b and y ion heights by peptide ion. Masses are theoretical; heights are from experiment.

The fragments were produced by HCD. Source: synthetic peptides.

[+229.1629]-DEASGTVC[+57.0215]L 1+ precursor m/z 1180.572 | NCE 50
292.133 : 3% [y2];
345.197 : 100% [b1];
474.240 : 49% [b2];
545.277 : 14% [b3];
632.309 : 9% [b4];
689.330 : 5% [b5]

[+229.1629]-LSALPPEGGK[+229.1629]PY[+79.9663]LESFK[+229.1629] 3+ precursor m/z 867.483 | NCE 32
343.254 : 23% [b1];
376.276 : 17% [y1];
430.286 : 12% [b2];
501.323 : 38% [b3];
523.344 : 5% [y2];
596.796 : 9% [y7^2+];
610.376 : 11% [y3];
614.407 : 100% [b4];
704.932 : 89% [b10^2+];
711.460 : 3% [b5];
739.419 : 5% [y4];
775.425 : 6% [y8^2+];
803.936 : 6% [y9^2+];
832.447 : 25% [y10^2+];
852.503 : 5% [y5];
874.973 : 4% [b12^2+];
896.968 : 6% [y11^2+];
937.556 : 8% [b7];
945.494 : 19% [y12^2+];
994.021 : 88% [y13^2+];
996.036 : 4% [b14^2+];
1050.563 : 9% [y14^2+];
1051.599 : 4% [b9];
1086.081 : 4% [y15^2+];
1129.597 : 11% [y16^2+];
1192.585 : 41% [y7]

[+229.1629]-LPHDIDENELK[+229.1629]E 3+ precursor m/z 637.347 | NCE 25
148.060 : 6% [y1];
289.187 : 15% [b3^2+];
343.254 : 10% [b1];
346.700 : 73% [b4^2+];
403.242 : 37% [b5^2+];
460.756 : 74% [b6^2+];
505.318 : 62% [y2];
525.277 : 53% [b7^2+];
577.366 : 12% [b3];
582.298 : 34% [b8^2+];
609.824 : 6% [y8^2+];
618.402 : 58% [y3];
646.820 : 100% [b9^2+];
692.393 : 7% [b4];
703.362 : 23% [b10^2+];
747.445 : 20% [y4];
805.477 : 5% [b5];
861.488 : 23% [y5];
990.531 : 9% [y6];
1049.547 : 5% [b7];
1105.557 : 14% [y7]

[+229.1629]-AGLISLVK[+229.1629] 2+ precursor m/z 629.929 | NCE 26
301.207 : 38% [b1];
358.229 : 17% [b2];
376.276 : 69% [y1];
471.313 : 76% [b3];
475.344 : 42% [y2];
584.397 : 82% [b4];
588.428 : 26% [y3];
671.429 : 28% [b5];
675.460 : 100% [y4];
784.513 : 41% [b6];
788.544 : 60% [y5];
883.581 : 51% [b7];
958.650 : 42% [y7]

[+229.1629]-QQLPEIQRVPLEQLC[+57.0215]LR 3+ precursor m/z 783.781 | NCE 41
175.119 : 63% [y1];
288.203 : 14% [y2];
358.229 : 55% [b1];
448.234 : 9% [y3];
486.287 : 100% [b2];
514.781 : 2% [y8^2+];
561.318 : 8% [y4];
564.316 : 3% [y9^2+];
599.371 : 88% [b3];
611.859 : 33% [b8^2+];
642.366 : 6% [y10^2+];
661.393 : 11% [b9^2+];
689.376 : 30% [y5];
696.424 : 3% [b4];
706.396 : 8% [y11^2+];
709.919 : 4% [b10^2+];
762.938 : 19% [y12^2+];
766.462 : 14% [b11^2+];
818.419 : 15% [y6];
825.467 : 48% [b5];
827.459 : 3% [y13^2+];
830.983 : 33% [b12^2+];
875.985 : 21% [y14^2+];
895.012 : 19% [b13^2+];
931.503 : 9% [y7];
932.527 : 11% [y15^2+];
938.551 : 16% [b6];
951.554 : 7% [b14^2+];
996.557 : 11% [y16^2+];
1028.556 : 83% [y8];
1066.609 : 7% [b7];
1088.111 : 7% [b16^2+];
1127.624 : 19% [y9]

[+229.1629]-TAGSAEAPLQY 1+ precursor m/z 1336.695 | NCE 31
310.140 : 6% [y2];
331.218 : 13% [b1];
402.255 : 12% [b2];
423.224 : 1% [y3];
459.276 : 9% [b3];
520.277 : 11% [y4];
546.308 : 21% [b4];
591.314 : 3% [y5];
617.346 : 24% [b5];
746.388 : 100% [b6];
817.425 : 80% [b7];
914.478 : 7% [b8];
1027.562 : 8% [b9];
1155.621 : 3% [b10]

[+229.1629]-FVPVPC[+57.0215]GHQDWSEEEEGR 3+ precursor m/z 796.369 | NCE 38
175.119 : 10% [y1];
232.140 : 22% [y2];
361.183 : 13% [y3];
377.239 : 46% [b1];
476.307 : 100% [b2];
490.226 : 9% [y4];
562.300 : 6% [b8^2+];
573.360 : 14% [b3];
619.268 : 13% [y5];
626.329 : 5% [b9^2+];
672.428 : 74% [b4];
683.842 : 11% [b10^2+];
701.287 : 5% [y11^2+];
729.798 : 1% [y12^2+];
748.311 : 7% [y6];
809.813 : 3% [y13^2+];
835.343 : 19% [y7];
858.339 : 11% [y14^2+];
929.512 : 7% [b6];
986.533 : 12% [b7];
1021.422 : 29% [y8];
1123.592 : 1% [b8];
1136.449 : 21% [y9];
1264.508 : 12% [y10];
1401.567 : 1% [y11];
1458.588 : 3% [y12];
1715.671 : 2% [y14]

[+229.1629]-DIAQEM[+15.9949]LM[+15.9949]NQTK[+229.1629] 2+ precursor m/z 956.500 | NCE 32
345.197 : 100% [b1];
376.276 : 73% [y1];
458.281 : 75% [b2];
477.323 : 50% [y2];
529.318 : 72% [b3];
605.382 : 28% [y3];
657.377 : 62% [b4];
719.425 : 44% [y4];
786.419 : 74% [b5];
866.460 : 18% [y5];
933.455 : 21% [b6];
979.544 : 13% [y6];
1046.539 : 17% [b7];
1126.580 : 7% [y7];
1193.574 : 5% [b8];
1383.681 : 5% [y9];
1454.718 : 8% [y10];
1567.802 : 3% [y11]

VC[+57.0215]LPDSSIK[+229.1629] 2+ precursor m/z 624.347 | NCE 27
260.106 : 74% [b2];
373.190 : 33% [b3];
376.276 : 17% [y1];
438.255 : 44% [y6^2+];
489.360 : 8% [y2];
494.797 : 37% [y7^2+];
574.813 : 2% [y8^2+];
576.392 : 8% [y3];
663.424 : 12% [y4];
778.451 : 6% [y5];
875.504 : 100% [y6];
988.588 : 13% [y7]

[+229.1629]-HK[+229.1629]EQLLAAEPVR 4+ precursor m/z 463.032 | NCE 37
175.119 : 14% [y1];
184.118 : 3% [b1^2+];
186.124 : 4% [y3^2+];
274.187 : 2% [y2];
285.181 : 6% [b3^3+];
327.868 : 29% [b4^3+];
362.747 : 10% [b2^2+];
365.562 : 4% [b5^3+];
367.229 : 3% [b1];
371.240 : 37% [y3];
427.268 : 38% [b3^2+];
491.298 : 100% [b4^2+];
500.283 : 9% [y4];
547.840 : 50% [b5^2+];
571.320 : 23% [y5];
604.382 : 18% [b6^2+];
639.900 : 11% [b7^2+];
642.357 : 41% [y6];
675.419 : 2% [b8^2+];
755.441 : 9% [y7]

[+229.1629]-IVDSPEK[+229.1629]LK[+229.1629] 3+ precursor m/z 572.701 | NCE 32
343.254 : 19% [b1];
376.276 : 15% [y1];
423.812 : 16% [y3^2+];
442.323 : 8% [b2];
488.334 : 2% [y4^2+];
489.360 : 7% [y2];
536.860 : 13% [y5^2+];
557.350 : 57% [b3];
580.376 : 100% [y6^2+];
614.371 : 8% [b7^2+];
637.890 : 16% [y7^2+];
644.382 : 6% [b4];
670.913 : 8% [b8^2+];
687.424 : 38% [y8^2+];
870.477 : 7% [b6]

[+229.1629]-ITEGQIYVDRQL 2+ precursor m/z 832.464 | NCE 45
260.160 : 8% [y2];
343.254 : 50% [b1];
416.262 : 85% [y3];
444.302 : 24% [b2];
531.289 : 7% [y4];
573.345 : 30% [b3];
630.357 : 28% [y5];
702.888 : 10% [b10^2+];
758.425 : 100% [b5];
793.420 : 14% [y6];
871.509 : 45% [b6];
906.504 : 6% [y7];
1034.563 : 16% [y8];
1091.584 : 25% [y9];
1133.640 : 3% [b8];
1220.627 : 6% [y10];
1248.667 : 8% [b9];
1321.675 : 21% [y11]

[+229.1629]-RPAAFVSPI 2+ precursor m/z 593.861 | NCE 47
132.102 : 3% [y1];
229.155 : 100% [y2];
313.203 : 15% [b4^2+];
316.187 : 6% [y3];
386.271 : 26% [b1];
386.737 : 27% [b5^2+];
436.271 : 7% [b6^2+];
479.787 : 2% [b7^2+];
483.324 : 2% [b2];
554.361 : 4% [b3];
625.398 : 19% [b4];
772.467 : 26% [b5];
871.535 : 4% [b6];
958.567 : 3% [b7]